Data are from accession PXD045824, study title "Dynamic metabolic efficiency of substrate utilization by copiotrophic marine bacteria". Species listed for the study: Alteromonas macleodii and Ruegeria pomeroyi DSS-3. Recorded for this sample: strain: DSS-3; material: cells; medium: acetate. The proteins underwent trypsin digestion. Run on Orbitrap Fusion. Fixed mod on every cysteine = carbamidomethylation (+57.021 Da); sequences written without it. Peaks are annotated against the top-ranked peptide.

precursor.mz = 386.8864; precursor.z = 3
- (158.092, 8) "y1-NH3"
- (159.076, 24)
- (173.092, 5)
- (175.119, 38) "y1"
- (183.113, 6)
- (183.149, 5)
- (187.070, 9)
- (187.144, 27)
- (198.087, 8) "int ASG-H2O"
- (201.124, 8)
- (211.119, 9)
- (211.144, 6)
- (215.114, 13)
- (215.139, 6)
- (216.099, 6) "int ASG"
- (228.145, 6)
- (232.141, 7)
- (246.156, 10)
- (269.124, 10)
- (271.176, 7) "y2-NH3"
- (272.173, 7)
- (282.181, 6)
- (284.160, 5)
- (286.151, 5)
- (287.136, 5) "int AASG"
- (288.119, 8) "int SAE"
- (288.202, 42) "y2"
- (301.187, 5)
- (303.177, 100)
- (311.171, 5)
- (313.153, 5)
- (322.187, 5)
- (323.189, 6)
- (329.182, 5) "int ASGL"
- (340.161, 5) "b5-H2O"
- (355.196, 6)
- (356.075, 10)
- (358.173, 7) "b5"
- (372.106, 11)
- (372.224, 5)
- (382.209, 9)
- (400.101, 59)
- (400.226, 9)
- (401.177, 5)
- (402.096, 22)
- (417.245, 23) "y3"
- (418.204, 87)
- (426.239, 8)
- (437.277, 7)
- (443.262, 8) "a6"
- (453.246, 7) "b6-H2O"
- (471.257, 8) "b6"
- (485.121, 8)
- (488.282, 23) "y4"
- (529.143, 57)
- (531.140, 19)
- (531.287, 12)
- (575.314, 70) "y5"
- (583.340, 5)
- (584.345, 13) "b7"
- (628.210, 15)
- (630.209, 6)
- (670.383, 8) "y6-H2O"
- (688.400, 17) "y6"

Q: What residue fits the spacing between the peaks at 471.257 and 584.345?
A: Spacing 113.088 -> leucine or isoleucine (L/I), residue mass 113.084.

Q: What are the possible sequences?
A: AAASGLLSAEIR
Match confidence: high

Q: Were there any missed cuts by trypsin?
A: It has none.

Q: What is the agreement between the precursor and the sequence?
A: Computed m/z 386.8874, giving -2.6 ppm error.

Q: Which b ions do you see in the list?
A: b5, b6 and b7.

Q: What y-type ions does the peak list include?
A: y1, y2, y3, y4, y5 and y6.